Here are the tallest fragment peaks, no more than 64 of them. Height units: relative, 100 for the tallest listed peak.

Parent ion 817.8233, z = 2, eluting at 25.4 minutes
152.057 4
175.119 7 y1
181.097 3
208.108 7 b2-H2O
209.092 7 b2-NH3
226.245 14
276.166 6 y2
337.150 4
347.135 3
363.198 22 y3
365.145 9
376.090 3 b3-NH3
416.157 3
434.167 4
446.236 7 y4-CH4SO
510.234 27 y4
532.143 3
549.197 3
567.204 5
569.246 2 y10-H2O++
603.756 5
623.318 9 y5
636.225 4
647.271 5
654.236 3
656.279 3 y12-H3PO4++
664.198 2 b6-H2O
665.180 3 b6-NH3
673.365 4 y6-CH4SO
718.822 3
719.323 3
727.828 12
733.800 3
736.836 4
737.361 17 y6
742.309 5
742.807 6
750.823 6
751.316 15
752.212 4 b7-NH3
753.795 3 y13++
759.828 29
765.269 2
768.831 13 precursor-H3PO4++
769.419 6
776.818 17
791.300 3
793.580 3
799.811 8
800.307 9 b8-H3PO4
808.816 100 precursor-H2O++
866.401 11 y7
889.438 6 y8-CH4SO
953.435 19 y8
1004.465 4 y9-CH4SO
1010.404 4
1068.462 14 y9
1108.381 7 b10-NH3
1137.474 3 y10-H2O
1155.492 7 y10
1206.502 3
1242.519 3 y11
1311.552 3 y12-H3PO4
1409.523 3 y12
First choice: QPS(+79.97)SSDSENIM(+15.99)STR
Chance of being right: 95%
Mods: phosphorylation on S3 and oxidation on M11; Elemental formula: C59H100N19O31PS; Calculated mass: 1633.6291 Da; Precursor mass error: +1.8 ppm; Matched intensity: 62%; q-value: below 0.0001; Neutral mass: 1633.632 Da; Residues whose order the peaks leave open: none

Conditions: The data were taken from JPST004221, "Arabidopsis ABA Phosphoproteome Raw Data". This sample is of Arabidopsis thaliana origin. Recorded for this sample: strain: Col-0; genotype: wild type; material: root; treatment: abscisic acid (ABA); dose: 50 µM; time: 0 min; extract: phosphopeptide enrichment (HAMMOC). The protease here was trypsin. The mass spectrometer used was Q Exactive, with HCD as the fragmentation method.